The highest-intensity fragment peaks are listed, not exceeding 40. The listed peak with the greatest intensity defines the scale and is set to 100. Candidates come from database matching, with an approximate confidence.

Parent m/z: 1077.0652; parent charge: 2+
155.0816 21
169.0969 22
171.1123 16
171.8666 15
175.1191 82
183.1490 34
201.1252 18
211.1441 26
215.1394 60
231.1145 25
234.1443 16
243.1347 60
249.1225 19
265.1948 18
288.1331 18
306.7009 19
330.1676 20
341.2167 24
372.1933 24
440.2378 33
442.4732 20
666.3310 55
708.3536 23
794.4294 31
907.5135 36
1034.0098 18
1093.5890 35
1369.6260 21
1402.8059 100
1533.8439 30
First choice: ELFTEMPIVWLKPEQHR (99%)
Modified residues: none
Error: +0.9 ppm
Share of listed intensity explained: 69%
Bonds covered: 9 of 16
From protein: Uncharacterized protein (CHLRE_09g392282v5, A0A2K3DE97)
Species: Chlamydomonas reinhardtii
Order not fixed by the main ion series: E1-L2, F3-E5, P7-V9, P13-E14, Q15-H16
Assigned peaks: 175.1191 = y1+, 183.1490 = int. PI-CO, 211.1441 = int. PI, 215.1394 = a2+, 231.1145 = int. FT-H2O, 243.1347 = b2+, 249.1225 = int. FT, 372.1933 = b3-H2O+, 440.2378 = y3+, 666.3310 = y5+, 794.4294 = y6+, 907.5135 = y7+, 1093.5890 = y8+, 1402.8059 = y11+, 1533.8439 = y12+

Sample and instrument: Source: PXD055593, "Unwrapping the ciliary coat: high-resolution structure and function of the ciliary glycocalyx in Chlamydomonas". The sample is from Chlamydomonas reinhardtii. The sample: strain: M32; genotype: wild type; material: isolated cilia. The sample was digested using trypsin. How were the spectra acquired? On Q Exactive HF, using HCD.